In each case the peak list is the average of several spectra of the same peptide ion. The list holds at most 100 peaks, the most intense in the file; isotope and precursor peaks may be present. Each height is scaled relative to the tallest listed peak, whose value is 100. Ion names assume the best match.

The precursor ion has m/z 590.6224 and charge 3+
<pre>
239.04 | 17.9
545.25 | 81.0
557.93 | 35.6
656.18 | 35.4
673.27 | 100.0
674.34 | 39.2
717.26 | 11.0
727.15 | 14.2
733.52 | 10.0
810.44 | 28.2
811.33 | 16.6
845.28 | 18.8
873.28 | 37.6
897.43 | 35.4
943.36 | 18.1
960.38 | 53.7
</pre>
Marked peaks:
- y4, 545.25
- y5, 673.27
- y5 isotope, 674.34
- a7, 717.26
- b13++, 733.52
- y6, 810.44
- y6 isotope, 811.33
- b8, 873.28
- y7, 897.43
- b9-NH3, 943.36
- b9, 960.38
Shortlist:
1. RPTESSSQSHQLQER (confidence 0.90)
Theoretical neutral mass: 1768.8452 Da
Bond coverage: 5 of 14
Order not fixed by the main ion series: R1-Q8, L12-Q13, E14-R15

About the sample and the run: The analysed material came from Zea mays. The spectra were recorded with HCD fragmentation. MS2 resolution: low (0.5 m/z tolerance).